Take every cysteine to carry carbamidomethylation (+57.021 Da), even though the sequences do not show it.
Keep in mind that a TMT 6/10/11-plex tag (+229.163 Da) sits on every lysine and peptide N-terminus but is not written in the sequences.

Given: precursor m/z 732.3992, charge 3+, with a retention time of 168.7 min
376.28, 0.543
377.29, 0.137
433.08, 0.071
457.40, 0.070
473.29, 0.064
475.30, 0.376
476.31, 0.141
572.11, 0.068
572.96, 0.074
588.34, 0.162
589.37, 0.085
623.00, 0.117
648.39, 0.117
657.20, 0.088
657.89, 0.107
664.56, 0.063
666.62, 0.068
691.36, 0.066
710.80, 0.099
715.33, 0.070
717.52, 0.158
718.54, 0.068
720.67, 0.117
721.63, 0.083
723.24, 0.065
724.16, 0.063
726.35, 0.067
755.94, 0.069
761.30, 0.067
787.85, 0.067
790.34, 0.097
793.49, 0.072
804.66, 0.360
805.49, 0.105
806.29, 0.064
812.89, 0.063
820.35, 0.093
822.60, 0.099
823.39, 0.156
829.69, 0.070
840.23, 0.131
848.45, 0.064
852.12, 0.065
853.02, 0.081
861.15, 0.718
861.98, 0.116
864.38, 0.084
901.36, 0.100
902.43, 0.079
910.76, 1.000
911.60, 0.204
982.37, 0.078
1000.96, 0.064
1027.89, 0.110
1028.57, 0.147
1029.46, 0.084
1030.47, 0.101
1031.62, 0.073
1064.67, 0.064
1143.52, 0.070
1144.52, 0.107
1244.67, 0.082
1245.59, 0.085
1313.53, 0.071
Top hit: DGDESSPILTSFELVK
Est. probability: 99%
PTMs: only the fixed ones | Molecular formula: C92[13C]8H161N19[15N]2O33 | Calculated mass: 2194.1775 Da | From protein: Phosphatidylinositol 3-kinase catalytic subunit type 3 (PIK3C3, Q8NEB9) | Location: 239-254 | Organism: Homo sapiens | Residues whose order the peaks leave open: D1-D3, E4-S6, P7-I8
Ion assignments: 376.28 y1; 377.29 y1 iso1; 457.40 y2-H2O; 475.30 y2; 476.31 y2 iso1; 588.34 y3; 623.00 b10++; 715.33 b5-H2O; 717.52 y4; 718.54 y4 iso1; 804.66 b13++; 820.35 b6; 840.23 y13++; 861.15 b14++; 864.38 y5; 901.36 b15-H2O++; 910.76 b15++; 1030.47 b8; 1031.62 b8 iso1; 1143.52 b9; 1244.67 b10

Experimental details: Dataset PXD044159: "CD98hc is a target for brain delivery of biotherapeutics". The sample under study is from Homo sapiens. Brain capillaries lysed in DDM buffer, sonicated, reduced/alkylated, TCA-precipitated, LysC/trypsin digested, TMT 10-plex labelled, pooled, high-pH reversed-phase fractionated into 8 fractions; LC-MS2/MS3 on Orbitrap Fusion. The digesting enzyme was trypsin. Run on Orbitrap Fusion, fragmented with CID. Fragment masses are of low resolution, good to about 0.5 m/z.